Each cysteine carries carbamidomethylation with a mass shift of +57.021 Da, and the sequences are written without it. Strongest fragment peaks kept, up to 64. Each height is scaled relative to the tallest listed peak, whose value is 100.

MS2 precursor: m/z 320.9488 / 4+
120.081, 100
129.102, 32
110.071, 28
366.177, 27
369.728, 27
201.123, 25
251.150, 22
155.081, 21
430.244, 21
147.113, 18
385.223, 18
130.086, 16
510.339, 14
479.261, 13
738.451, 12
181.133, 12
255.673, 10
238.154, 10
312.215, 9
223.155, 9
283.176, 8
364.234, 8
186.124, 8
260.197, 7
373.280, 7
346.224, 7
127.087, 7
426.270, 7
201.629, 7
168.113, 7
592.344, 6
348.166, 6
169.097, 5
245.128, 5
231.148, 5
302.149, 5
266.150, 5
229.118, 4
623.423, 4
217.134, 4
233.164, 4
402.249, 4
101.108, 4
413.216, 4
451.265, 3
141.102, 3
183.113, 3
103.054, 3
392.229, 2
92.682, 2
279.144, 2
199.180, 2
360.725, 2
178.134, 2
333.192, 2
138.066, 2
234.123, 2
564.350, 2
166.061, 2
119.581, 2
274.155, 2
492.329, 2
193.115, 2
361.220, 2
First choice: KGPFIDLHLLK
ID confidence: 99%
Modified residues: none
Chemical formula: C62H101N15O14
Theoretical neutral mass: 1279.7652 Da
Mass error: +0.7 ppm
Neutral mass: 1279.766 Da
Residues whose order the peaks leave open: K1-G2
Fragment matches: 120.08 Imm-F | 129.10 y1-H2O+ | 110.07 Imm-H | 366.18 internal DLH | 369.73 y6++ | 201.12 internal ID-CO | 251.15 internal LH | 155.08 internal GP | 430.24 b4+ | 147.11 y1+ | 130.09 y1-NH3+ | 510.34 y4+ | 479.26 internal IDLH | 738.45 y6+ | 255.67 y4++ | 312.22 y5++ | 223.16 internal LH-CO | 283.18 b3+ | 364.23 internal LHL | 186.12 b2+ | 260.20 y2+ | 373.28 y3+ | 127.09 internal GP-CO | 426.27 y7++ | 168.11 b2-H2O+ | 169.10 b2-NH3+ | 245.13 internal PF | 302.15 internal GPF | 266.15 b3-NH3+ | 229.12 internal ID | 623.42 y5+ | 217.13 internal PF-CO | 402.25 a4+ | 101.11 a1+ | 413.22 b4-NH3+ | 360.73 y6-H2O++ | 492.33 y4-H2O+ | 361.22 y6-NH3++

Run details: Sample details: method: data-dependent acquisition. The proteins had been digested by trypsin. The technique used to fragment the peptides was HCD.